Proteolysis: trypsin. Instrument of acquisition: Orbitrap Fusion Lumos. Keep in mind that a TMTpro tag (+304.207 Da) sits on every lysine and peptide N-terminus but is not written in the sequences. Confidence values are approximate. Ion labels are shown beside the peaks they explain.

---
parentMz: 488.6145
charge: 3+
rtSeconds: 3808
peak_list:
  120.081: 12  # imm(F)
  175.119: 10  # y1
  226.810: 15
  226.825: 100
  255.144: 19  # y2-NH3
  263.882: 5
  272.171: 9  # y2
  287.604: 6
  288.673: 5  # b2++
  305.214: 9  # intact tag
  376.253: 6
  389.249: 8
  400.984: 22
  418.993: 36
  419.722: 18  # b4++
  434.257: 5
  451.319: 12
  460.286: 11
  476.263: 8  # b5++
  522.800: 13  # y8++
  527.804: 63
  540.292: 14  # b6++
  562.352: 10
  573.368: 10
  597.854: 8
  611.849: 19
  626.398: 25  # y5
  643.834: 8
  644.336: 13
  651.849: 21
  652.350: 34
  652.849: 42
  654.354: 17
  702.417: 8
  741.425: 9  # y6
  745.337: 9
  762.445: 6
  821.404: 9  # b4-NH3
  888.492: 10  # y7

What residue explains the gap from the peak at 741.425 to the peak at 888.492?
The peaks are 147.067 apart, matching phenylalanine (F) with residue mass 147.068.

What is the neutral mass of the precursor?
It comes to 1462.822 Da, via (m/z − 1.00728) × 3.

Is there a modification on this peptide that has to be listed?
No reportable modification.

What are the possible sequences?
DRFDLQLPR (almost certain, 99%)